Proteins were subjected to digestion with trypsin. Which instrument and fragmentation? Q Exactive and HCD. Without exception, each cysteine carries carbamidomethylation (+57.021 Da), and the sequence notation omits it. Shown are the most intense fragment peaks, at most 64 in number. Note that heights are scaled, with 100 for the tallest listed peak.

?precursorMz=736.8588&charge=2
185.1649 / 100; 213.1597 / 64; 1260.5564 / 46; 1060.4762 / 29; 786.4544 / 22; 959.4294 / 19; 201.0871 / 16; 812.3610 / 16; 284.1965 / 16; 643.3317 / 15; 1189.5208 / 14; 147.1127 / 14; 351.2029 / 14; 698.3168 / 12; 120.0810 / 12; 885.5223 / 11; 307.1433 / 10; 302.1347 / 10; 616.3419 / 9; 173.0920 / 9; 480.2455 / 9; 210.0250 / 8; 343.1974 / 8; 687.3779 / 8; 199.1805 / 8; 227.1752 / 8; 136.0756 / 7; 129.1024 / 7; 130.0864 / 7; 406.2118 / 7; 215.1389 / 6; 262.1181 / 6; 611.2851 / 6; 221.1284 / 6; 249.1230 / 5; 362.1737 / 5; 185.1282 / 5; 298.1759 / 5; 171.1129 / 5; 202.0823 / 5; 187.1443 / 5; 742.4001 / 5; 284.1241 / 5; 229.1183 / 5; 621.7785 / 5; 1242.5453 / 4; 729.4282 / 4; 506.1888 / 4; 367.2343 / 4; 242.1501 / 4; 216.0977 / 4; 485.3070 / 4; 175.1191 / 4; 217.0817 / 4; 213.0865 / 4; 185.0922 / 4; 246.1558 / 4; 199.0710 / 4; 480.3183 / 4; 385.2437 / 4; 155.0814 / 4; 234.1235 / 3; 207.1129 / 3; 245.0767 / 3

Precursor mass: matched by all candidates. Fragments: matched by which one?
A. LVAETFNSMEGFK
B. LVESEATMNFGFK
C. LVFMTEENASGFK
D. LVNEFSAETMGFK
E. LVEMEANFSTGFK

LVAETFNSMEGFK, candidate A. Ion types: b and y; matched: 12 for A, 4 for B, 4 for C, 4 for D and 4 for E.

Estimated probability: 99%
Interpreted peaks: imm. F = 120.08, y1-H2O = 129.10, y1-NH3 = 130.09, y1 = 147.11, internal VA = 171.11, internal AE-CO = 173.09, a2 = 185.16, internal AE = 201.09, internal NS = 202.08, b2 = 213.16, internal TF-CO = 221.13, internal FN-CO = 234.12, internal TF = 249.12, internal FN = 262.12, internal AET-H2O = 284.12, b3 = 284.20, internal AET = 302.13, y3 = 351.20, y4 = 480.25, y5 = 611.29, y11-H2O²⁺ = 621.78, y6 = 698.32, y7 = 812.36, y8 = 959.43, y9 = 1060.48, y10 = 1189.52, y11-H2O = 1242.55, y11 = 1260.56